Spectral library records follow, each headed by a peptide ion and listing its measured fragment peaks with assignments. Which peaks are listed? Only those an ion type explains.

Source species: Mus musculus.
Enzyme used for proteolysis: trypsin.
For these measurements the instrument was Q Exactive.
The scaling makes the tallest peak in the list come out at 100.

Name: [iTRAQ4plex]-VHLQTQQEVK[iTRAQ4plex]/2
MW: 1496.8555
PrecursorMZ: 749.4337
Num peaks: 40
101.071 5 Q immonium
110.071 44 H immonium
145.108 40 tag ion
212.103 5 int. QT-H2O
216.181 10 a1
223.155 24 int. HL-CO
230.113 9 int. QT
240.097 6 int. QE-H2O
242.150 6 int. LQ
244.177 12 b1
251.150 23 int. HL
257.124 4 int. QQ
258.108 8 int. QE
291.214 100 y1
353.242 8 a2
358.172 6 int. QTQ
368.156 4 int. QQE-H2O
379.209 6 int. HLQ
381.237 27 b2
386.167 4 int. QQE
390.283 70 y2
466.325 6 a3
490.282 4 b7²⁺
494.320 11 b3
501.315 12 y3-H2O
519.325 19 y3
622.380 11 b4
629.373 5 y4-H2O
630.358 16 y4-NH3
647.384 12 y4
705.418 7 b5-H2O
757.433 4 y5-H2O
758.418 11 y5-NH3
775.443 8 y5
876.493 22 y6
986.532 6 y7-H2O
987.522 13 y7-NH3
1004.552 13 y7
1117.629 10 y8
1254.697 7 y9
Estimated confidence: near certain

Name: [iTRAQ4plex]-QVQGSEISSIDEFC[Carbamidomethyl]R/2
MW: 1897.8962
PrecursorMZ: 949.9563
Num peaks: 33
120.081 16 F immonium
133.043 16 C(cam) immonium
145.108 79 tag ion
158.092 14 y1-NH3
175.119 52 y1
229.118 8 int. ID
245.077 7 int. DE
245.172 36 a1
273.167 100 b1
318.123 35 y2-NH3
330.165 7 int. SEI
335.150 9 y2
344.242 8 a2
372.236 28 b2
402.161 8 int. QGSE
465.192 12 y3-NH3
472.295 7 a3
482.216 36 y3
500.294 20 b3
557.319 8 b4
593.252 14 y4-H2O
611.261 84 y4
709.259 9 y5-NH3
755.383 9 b6-H2O
756.364 10 b6-NH3
773.390 15 b6
926.403 9 y7
1013.436 16 y8
1126.521 18 y9
1255.555 7 y10
1399.610 24 y12
1510.653 16 y13-NH3
1626.730 8 y14
Estimated confidence: near certain

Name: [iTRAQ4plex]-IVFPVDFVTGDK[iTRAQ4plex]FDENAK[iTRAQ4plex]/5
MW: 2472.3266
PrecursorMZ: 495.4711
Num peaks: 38
102.055 5 E immonium
120.081 86 F immonium
145.108 20 tag ion
169.134 7 int. PV-CO
197.129 4 int. PV
201.123 4 int. VT
230.198 6 a1
235.108 49 int. DF-CO
258.193 15 b1
263.102 20 int. DF
291.215 50 y1
312.155 15 int. PVD
357.262 44 b2
362.252 28 y2
445.253 7 int. GDK[iTRAQ4plex]
459.224 6 int. FPVD
459.269 10 y3-NH3
476.295 11 y3
476.336 23 a3
504.330 100 b3
535.300 9 int. DK[iTRAQ4plex]F
546.300 9 int. TGDK[iTRAQ4plex]
561.806 8 y7-NH3²⁺
570.319 14 y7²⁺
587.327 5 y4-H2O
588.310 8 y4-NH3
605.338 8 y4
647.830 6 y9-NH3²⁺
656.343 12 y9²⁺
697.858 4 y10-H2O²⁺
698.355 8 y10-NH3²⁺
700.452 5 b5
703.339 4 y5-NH3
706.867 19 y10²⁺
720.365 5 y5
756.400 4 y11²⁺
815.479 25 b6
867.434 4 y6
Estimated confidence: near certain

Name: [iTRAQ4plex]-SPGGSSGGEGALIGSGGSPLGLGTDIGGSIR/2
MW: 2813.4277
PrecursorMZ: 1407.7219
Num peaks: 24
112.087 5 R-NH3 immonium
145.109 29 tag ion
175.119 31 y1
204.146 41 a1
232.141 38 b1
386.216 18 b3
443.238 14 b4
489.277 27 y5
530.269 15 b5
602.361 100 y6
674.322 11 b7
717.386 10 y7
731.341 9 b8
860.388 14 b9
875.458 26 y9
917.408 19 b10
988.439 18 b11
1045.563 19 y11
1046.569 22 y11+i
1101.526 20 b12
1255.701 16 y13
1456.768 12 y16
1457.778 13 y16+i
1600.823 18 y18
Estimated confidence: near certain

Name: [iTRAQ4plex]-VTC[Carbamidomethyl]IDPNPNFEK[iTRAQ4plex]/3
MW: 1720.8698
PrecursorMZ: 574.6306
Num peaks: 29
120.081 5 F immonium
145.108 44 tag ion
184.108 15 int. PN-CO
212.103 49 int. PN
216.182 7 a1
244.177 14 b1
262.086 6 int. TC[Carbamidomethyl]
291.215 79 y1
345.225 11 b2
359.171 5 int. PNF
381.202 8 y5-NH3²⁺
389.714 16 y5²⁺
402.247 18 y2-H2O
420.258 30 y2
477.261 12 a3
487.246 6 b3-H2O
490.197 4 int. TC[Carbamidomethyl]ID
505.257 50 b3
567.326 51 y3
590.346 10 a4
618.341 20 b4
664.343 17 y4-NH3
681.370 35 y4
715.356 5 b5-H2O
733.368 100 b5
760.411 5 y5-H2O
761.397 13 y5-NH3
778.422 55 y5
944.464 8 b7
Estimated confidence: near certain